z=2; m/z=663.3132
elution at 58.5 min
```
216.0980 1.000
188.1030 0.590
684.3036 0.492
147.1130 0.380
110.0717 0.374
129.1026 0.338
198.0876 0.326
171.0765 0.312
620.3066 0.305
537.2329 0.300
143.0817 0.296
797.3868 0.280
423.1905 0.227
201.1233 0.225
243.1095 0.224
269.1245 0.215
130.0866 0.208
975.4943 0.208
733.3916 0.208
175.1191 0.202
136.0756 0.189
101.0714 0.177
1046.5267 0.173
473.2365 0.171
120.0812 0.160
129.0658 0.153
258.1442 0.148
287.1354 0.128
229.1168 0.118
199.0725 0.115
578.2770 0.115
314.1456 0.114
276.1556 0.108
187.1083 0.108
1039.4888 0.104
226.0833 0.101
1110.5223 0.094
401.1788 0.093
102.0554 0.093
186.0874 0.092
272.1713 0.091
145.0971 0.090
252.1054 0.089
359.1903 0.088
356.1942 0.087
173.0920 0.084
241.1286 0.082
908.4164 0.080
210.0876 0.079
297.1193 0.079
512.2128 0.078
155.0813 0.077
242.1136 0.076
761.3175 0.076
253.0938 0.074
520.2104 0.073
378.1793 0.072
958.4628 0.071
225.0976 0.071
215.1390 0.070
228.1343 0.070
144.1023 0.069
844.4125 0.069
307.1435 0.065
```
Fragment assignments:
| m/z | ion |
|---|---|
| 147.1130 | y1 |
| 276.1556 | y2 |
| 423.1905 | y3 |
| 537.2329 | y4 |
| 684.3036 | y5 |
| 797.3868 | y6 |
| 1039.4888 | y8 |
| 1110.5223 | y9 |
| 216.0980 | b2 |
| 287.1354 | b3 |
| 401.1788 | b4 |
| 129.1026 | y1-H2O |
| 130.0866 | y1-NH3 |
| 258.1442 | y2-H2O |
| 359.1903 | y3-CH4SO |
| 473.2365 | y4-CH4SO |
| 520.2104 | y4-NH3 |
| 620.3066 | y5-CH4SO |
| 733.3916 | y6-CH4SO |
| 908.4164 | y7-NH3 |
| 975.4943 | y8-CH4SO |
| 1046.5267 | y9-CH4SO |
| 198.0876 | b2-H2O |
| 199.0725 | b2-NH3 |
| 269.1245 | b3-H2O |
| 512.2128 | b5-NH3 |
| 188.1030 | a2 |
| 145.0971 | int(TA-CO) |
| 155.0813 | int(TA-H2O) |
| 173.0920 | int(TA) |
| 186.0874 | int(AN) |
| 243.1095 | int(NQ) |
| 314.1456 | int(ANQ) |
| 356.1942 | int(NQL) |
| 101.0714 | Q immonium |
| 102.0554 | E immonium |
| 120.0812 | F immonium |
Peptide call: NTANQLFNM(+15.99)EK
Posterior probability: 99%
Monoisotopic mass: 1324.6082 Da
Precursor error: +2.8 ppm
Explained intensity: 69%
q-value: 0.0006
Source protein: Chondroitin proteoglycan 4 domain-containing protein (gldi-5, Q17966)
Residues: 161-171
Protein's organism: Caenorhabditis elegans
Observed mass: 1324.612 Da

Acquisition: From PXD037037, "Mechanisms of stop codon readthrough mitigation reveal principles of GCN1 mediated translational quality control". Species in the dataset: Caenorhabditis elegans and Homo sapiens. Enzyme: trypsin. How were the spectra acquired? On Q Exactive HF, using HCD.